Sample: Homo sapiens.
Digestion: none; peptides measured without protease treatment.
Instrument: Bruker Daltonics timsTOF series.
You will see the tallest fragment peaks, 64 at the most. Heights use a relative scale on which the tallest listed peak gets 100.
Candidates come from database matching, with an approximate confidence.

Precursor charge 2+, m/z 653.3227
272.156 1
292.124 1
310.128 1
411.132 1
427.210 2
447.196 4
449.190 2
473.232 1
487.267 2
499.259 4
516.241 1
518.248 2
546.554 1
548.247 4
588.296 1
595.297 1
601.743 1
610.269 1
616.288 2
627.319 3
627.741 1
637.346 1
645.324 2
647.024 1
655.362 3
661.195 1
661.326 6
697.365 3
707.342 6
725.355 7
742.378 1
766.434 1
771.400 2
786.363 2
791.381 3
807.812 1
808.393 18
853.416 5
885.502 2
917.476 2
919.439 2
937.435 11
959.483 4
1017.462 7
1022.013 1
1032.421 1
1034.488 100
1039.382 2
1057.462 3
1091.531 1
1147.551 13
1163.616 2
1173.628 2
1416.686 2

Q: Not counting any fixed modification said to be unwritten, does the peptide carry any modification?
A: No, there is none to report.

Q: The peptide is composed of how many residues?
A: A total of 11 residues.

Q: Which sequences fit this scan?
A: SALPEFLTHQY (0.99)

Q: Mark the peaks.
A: 447.20 y3 +HQY, 548.25 y4 +T, 661.33 y5 +L, 808.39 y6 +F, 937.44 y7 +E, 1034.49 y8 +P, 1147.55 y9 +L, 272.16 b3 +SAL, 645.32 b6 +PEF, 292.12 y2-H2O, 791.38 y6-NH3, 919.44 y7-H2O, 1017.46 y8-NH3, 627.32 b6-H2O, 499.26 internal-FLTH, 588.30 internal-PEFLT, 725.36 internal-PEFLTH

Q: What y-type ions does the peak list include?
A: y3, y4, y5, y6, y7, y8 and y9.

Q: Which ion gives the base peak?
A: That's y8 at m/z 1034.488, in other words the last 8 residues (PEFLTHQY), charge 1+.

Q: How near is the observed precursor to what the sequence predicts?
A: The deviation from the calculated m/z of 653.3273 is -7.1 ppm.

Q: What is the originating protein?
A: Solute carrier organic anion transporter family member 3A1 (SLCO3A1, Q9UIG8), residues 123 to 133.